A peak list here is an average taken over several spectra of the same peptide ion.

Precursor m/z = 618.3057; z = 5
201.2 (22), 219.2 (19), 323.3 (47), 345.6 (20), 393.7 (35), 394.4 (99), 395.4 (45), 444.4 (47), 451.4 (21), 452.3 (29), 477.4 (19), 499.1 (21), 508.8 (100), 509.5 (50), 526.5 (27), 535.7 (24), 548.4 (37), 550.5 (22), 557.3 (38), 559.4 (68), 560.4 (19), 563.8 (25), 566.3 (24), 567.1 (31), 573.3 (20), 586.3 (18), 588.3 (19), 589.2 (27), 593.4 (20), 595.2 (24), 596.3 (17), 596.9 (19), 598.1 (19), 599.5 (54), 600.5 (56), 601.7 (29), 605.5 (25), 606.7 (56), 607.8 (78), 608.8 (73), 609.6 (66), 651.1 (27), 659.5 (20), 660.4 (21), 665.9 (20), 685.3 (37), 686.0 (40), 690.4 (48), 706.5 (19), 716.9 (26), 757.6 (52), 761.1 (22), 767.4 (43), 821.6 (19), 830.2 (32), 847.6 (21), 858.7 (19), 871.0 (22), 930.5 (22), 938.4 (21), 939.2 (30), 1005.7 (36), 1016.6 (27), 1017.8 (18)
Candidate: (itraq8)-GAQ(deam)QVNLPVPEGC(cam)TDPVAENFDPTAR - 45% / (itraq8)-GAQQ(deam)VNLPVPEGC(cam)TDPVAENFDPTAR - 40%
These differ only in where the modification sits.
From protein: Ribulose bisphosphate carboxylase/oxygenase activase, chloroplastic (RCA, P10896)
Residues: 439-464
Species: Arabidopsis thaliana
Fragment matches (first sequence): y4 444.4; y5 559.4; y5 iso1 560.4; b4 690.4; y6 706.5; y13 2+ 716.9; y17 2+ 938.4; b7 1016.6; b7 iso1 1017.8

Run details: Sample from Arabidopsis thaliana. Frag. method: CID. The fragment scans are low resolution (about ±0.5 m/z).